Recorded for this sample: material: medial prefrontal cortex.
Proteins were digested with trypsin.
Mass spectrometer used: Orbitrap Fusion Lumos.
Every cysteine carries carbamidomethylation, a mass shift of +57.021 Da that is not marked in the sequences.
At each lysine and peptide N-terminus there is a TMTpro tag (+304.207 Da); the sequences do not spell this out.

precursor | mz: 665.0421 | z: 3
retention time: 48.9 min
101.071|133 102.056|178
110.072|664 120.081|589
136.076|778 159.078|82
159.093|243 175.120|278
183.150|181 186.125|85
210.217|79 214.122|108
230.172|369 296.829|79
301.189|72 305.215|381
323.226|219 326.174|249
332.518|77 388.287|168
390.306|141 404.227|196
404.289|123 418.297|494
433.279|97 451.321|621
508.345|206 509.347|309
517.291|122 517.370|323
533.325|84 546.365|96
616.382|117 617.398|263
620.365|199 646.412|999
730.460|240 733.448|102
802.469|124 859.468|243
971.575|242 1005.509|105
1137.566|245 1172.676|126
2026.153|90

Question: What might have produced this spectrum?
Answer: {"LVEPLDYENVITQR": "very likely, 90%"}

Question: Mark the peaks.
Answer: 101.071 is imm Q | 102.056 is imm E | 136.076 is imm Y | 175.120 is y1+ | 305.215 is whole tag | 326.174 is internal VEP | 390.306 is a1+ | 404.227 is y3+ | 418.297 is b1+ | 517.370 is b2+ | 616.382 is y5+ | 646.412 is b3+ | 859.468 is y7+ | 971.575 is b6+ | 1005.509 is y8-NH3+ | 1137.566 is y9+